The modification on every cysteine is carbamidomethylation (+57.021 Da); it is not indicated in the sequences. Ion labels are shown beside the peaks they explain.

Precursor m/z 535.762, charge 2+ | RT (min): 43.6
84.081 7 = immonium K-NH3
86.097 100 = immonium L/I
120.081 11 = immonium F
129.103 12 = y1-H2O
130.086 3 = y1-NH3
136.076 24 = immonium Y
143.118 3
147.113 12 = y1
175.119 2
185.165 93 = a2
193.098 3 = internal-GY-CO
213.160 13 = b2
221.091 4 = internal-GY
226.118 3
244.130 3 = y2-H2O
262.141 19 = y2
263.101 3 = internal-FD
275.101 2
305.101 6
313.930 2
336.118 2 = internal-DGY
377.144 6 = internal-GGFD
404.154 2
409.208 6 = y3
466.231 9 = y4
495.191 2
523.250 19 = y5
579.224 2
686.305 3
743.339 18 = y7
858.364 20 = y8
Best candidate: LVDGYGGFDK, firm
Modifications: none; Formula: C49H71N11O16; Calculated monoisotopic mass: 1069.5080 Da; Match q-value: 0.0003; Precursor neutral mass: 1069.509 Da

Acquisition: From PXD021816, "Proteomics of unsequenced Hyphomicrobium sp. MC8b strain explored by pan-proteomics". The sample analysed here came from Hyphomicrobium sp. MC8b. Cell pellets lysed in LDS buffer with bead beating; short SDS-PAGE, single gel band in-gel trypsin digestion; nanoLC C18 90-min gradient on Q Exactive HF, Top20 data-dependent HCD, label-free quantification. The digestion used trypsin. Data acquired on Q Exactive HF.